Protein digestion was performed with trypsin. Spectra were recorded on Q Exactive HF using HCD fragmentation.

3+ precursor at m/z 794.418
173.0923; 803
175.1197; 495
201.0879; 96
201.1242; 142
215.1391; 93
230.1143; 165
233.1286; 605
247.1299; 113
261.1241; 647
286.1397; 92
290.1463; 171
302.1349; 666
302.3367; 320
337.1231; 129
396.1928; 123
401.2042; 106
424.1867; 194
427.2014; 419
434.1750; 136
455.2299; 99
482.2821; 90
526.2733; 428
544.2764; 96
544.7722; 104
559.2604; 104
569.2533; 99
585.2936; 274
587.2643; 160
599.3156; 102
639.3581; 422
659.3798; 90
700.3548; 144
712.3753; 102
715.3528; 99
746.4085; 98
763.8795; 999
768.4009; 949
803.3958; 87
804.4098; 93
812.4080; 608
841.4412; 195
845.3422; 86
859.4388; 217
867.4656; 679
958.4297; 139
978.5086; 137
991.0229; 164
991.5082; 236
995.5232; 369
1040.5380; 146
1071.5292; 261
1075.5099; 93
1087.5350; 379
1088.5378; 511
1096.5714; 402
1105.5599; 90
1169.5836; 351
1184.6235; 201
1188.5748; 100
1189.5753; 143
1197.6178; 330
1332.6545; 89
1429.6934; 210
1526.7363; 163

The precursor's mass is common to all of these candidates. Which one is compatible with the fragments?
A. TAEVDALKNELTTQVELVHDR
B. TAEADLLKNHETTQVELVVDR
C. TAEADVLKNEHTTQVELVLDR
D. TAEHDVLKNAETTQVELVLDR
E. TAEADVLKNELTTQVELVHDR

Best fit: A
Tally of matched b and y ions: 21 for A, 5 for B, 9 for C, 5 for D and 19 for E.

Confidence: 0.99
Fragment annotation: 173.0923 b2, 175.1197 y1, 201.0879 internal AE, 215.1391 internal LT, 230.1143 internal TQ, 286.1397 internal VDA, 290.1463 y2, 302.1349 b3, 401.2042 b4, 427.2014 y3, 526.2733 y4, 569.2533 b6-H2O, 587.2643 b6, 599.3156 y10 2+, 639.3581 y5, 700.3548 b7, 768.4009 y6, 841.4412 y14 2+, 867.4656 y7, 978.5086 y8-NH3, 991.0229 y17 2+, 995.5232 y8, 1040.5380 y18 2+, 1071.5292 b10, 1096.5714 y9, 1184.6235 b11, 1197.6178 y10